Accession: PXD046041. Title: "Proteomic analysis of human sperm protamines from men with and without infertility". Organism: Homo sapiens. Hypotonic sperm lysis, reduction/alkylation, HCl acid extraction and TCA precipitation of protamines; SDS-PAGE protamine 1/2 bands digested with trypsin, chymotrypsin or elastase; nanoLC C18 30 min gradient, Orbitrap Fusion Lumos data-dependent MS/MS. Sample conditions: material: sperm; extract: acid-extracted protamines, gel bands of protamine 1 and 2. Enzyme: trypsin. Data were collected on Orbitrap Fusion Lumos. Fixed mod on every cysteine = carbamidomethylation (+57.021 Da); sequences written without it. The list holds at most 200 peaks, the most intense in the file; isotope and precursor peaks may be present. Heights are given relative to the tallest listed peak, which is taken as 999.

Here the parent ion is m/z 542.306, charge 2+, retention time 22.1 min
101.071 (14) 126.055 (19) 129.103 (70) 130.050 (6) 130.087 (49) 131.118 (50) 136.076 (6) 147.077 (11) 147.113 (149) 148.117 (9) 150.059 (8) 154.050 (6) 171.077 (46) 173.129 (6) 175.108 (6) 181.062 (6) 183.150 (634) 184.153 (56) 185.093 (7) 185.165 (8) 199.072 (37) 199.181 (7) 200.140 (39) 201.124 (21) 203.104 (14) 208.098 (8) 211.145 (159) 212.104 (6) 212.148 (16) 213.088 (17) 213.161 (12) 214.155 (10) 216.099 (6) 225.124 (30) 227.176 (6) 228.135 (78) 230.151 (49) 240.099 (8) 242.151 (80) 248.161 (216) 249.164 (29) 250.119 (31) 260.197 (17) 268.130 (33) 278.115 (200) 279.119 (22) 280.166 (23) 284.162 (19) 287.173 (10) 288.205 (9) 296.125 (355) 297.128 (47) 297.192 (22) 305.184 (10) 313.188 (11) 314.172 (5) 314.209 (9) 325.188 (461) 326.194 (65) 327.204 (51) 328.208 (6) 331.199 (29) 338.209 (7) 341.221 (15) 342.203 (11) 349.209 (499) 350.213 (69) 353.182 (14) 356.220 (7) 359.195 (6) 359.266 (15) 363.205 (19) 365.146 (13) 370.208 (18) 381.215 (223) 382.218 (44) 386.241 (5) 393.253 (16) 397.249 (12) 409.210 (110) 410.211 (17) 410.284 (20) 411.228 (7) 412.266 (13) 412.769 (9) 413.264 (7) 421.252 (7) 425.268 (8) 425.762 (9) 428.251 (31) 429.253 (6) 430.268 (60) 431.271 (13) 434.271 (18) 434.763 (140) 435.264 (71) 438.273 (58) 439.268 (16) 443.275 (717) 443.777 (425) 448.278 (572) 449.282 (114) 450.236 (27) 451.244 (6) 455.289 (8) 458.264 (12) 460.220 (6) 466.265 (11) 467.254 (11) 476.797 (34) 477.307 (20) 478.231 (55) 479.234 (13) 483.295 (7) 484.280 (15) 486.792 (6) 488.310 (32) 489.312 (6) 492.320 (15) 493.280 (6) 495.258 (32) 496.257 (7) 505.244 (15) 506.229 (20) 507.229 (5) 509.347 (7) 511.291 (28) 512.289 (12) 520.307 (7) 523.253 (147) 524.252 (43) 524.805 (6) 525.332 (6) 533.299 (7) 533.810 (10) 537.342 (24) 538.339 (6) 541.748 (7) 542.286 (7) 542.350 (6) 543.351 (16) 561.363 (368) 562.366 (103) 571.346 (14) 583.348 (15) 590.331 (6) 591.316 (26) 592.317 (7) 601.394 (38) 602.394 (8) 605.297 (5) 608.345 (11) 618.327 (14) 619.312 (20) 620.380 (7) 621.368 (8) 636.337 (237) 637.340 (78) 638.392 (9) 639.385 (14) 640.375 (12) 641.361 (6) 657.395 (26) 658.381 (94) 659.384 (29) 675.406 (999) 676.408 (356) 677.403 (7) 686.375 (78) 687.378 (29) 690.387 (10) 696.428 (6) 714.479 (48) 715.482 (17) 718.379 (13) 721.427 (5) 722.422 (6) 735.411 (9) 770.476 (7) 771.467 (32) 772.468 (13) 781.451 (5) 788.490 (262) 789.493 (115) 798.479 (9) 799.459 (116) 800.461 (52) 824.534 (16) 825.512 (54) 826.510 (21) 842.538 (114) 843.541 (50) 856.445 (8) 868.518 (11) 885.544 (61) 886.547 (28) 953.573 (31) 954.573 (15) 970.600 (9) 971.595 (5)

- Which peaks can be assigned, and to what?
  675.406 → y6
443.275 → y8++
183.150 → int. PI-CO
448.278 → y4
349.209 → y3
325.188 → int. PIN
443.777 → y8++ isotope
561.363 → y5
676.408 → y6 isotope
296.125 → b3
788.490 → y7
636.337 → b6
381.215 → a4
248.161 → y2
278.115 → b3-H2O
211.145 → int. PI
147.113 → y1
523.253 → b5
434.763 → y8-NH3++
789.493 → y7 isotope
449.282 → y4 isotope
409.210 → b4
562.366 → y5 isotope
658.381 → y6-NH3
228.135 → int. IN
637.340 → b6 isotope
435.264 → y8-NH3++ isotope
129.103 → y1-H2O
350.213 → y3 isotope
326.194 → int. PIN isotope
885.544 → y8
430.268 → y4-H2O
438.273 → int. PINI
184.153 → int. PI-CO isotope
327.204 → int. NIV
230.151 → y2-H2O
130.087 → y1-NH3
297.128 → b3 isotope
171.077 → a2
382.218 → a4 isotope
524.252 → b5 isotope
200.140 → int. IN-CO
199.072 → b2
268.130 → a3
771.467 → y7-NH3
495.258 → a5
428.251 → int. NIVT
659.384 → y6-NH3 isotope
249.164 → y2 isotope
331.199 → y3-H2O
886.547 → y8 isotope
657.395 → y6-H2O
537.342 → int. PINIV
279.119 → b3-H2O isotope
201.124 → int. VT
506.229 → b5-NH3
619.312 → b6-NH3
434.271 → y8-H2O++
410.211 → b4 isotope
212.148 → int. PI isotope
341.221 → int. INI
505.244 → b5-H2O
101.071 → immonium Q
203.104 → int. TT
618.327 → b6-H2O
772.468 → y7-NH3 isotope
431.271 → y4-H2O isotope
718.379 → b7-NH3
213.161 → int. IV
608.345 → a6
868.518 → y8-NH3
735.411 → b7
314.209 → int. IVT
148.117 → y1 isotope
638.392 → int. PINIVT
185.165 → int. IV-CO
533.299 → precursor-H2O++
185.093 → int. SP
770.476 → y7-H2O
496.257 → a5 isotope
338.209 → y6++
486.792 → y9++
175.108 → int. TT-CO
328.208 → int. NIV isotope
181.062 → b2-H2O
173.129 → int. VT-CO
429.253 → int. NIVT isotope
507.229 → b5-NH3 isotope

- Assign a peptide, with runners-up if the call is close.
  {"(pyro)-QSPINIVTTK": 0.99}
Probable co-eluting peptide: LQQLIEVLK, 2+, precursor 542.34. Ions: b2 242.151, y2 260.197, y3 359.266, b3 370.208, b4 483.295, y4 488.310, y5 601.394, y6 714.479, y7 842.538, y8 970.600